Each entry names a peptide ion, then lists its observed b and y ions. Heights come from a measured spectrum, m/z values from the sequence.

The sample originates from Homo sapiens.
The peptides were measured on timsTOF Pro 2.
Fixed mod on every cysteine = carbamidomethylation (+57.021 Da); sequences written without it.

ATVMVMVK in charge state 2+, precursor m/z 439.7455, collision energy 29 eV
377.2217=6870 y3
476.2901=4766 y4
502.2694=2617 b5
607.3306=7148 y5
706.3990=10000 y6
807.4467=4158 y7

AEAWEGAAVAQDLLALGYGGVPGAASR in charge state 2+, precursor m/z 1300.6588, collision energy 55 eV
558.2994=6943 y6
714.3893=10000 y8
715.3046=7778 b7
771.4108=8472 y9
956.4472=9722 b10
991.4955=4583 y11
1425.7009=9863 b14
1496.7380=4307 b15

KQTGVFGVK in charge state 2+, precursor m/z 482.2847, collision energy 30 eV
246.1812=8286 y2
257.1608=9141 b2
303.2027=8188 y3
450.2711=7808 y4
514.2984=7998 b5
549.3395=6665 y5
606.3610=3428 y6
661.3668=5049 b6
707.4086=9521 y7
718.3882=3713 b7
817.4567=10000 b8
835.4672=6665 y8

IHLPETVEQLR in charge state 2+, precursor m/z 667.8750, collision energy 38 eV
251.1503=6279 b2
364.2343=6694 b3
644.3726=4712 y5
971.5156=8677 y8
1084.5997=10000 y9

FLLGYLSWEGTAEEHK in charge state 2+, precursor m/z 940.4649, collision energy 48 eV
431.2653=5479 b4
594.3286=4951 b5
613.2940=10000 y5
707.4127=3047 b6
714.3417=3953 y6
771.3632=2715 y7
900.4058=1952 y8
1086.4851=1523 y9
1173.5171=3333 y10
1267.6357=2000 b11
1286.6012=2761 y11
1506.6859=952 y13

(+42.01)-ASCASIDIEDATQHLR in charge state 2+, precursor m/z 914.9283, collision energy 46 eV
288.2030=3733 y2
361.1176=3391 b3
425.2619=2489 y3
432.1548=3433 b4
519.1868=4893 b5
553.3205=5195 y4
632.2708=4336 b6
654.3682=7598 y5
725.4053=5063 y6
747.2978=5449 b7
840.4323=10000 y7
860.3818=2791 b8
969.4749=7427 y8
1082.5590=3477 y9
1197.5858=2661 y10
1310.6699=1588 y11
1397.7019=2576 y12
1468.7390=2061 y13

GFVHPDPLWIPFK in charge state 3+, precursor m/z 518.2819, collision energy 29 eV
294.1812=10000 y2
327.1557=9106 b6++
391.2340=8213 y3
441.2245=5444 b4
504.3181=8037 y4
538.2772=9463 b5
625.3400=6606 y10++
653.3042=2769 b6
690.3973=6162 y5
750.3569=5000 b7
863.4410=7056 b8
1015.5612=4644 y8
1049.5204=6963 b9
1112.6139=4106 y9

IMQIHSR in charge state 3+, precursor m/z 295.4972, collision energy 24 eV
262.1510=6719 y2
312.1703=5098 b5++
320.6799=4663 y5++
355.6863=356 b6++
399.2099=6719 y3
512.2939=4783 y4
623.3334=4072 b5
640.3525=10000 y5
771.3930=2568 y6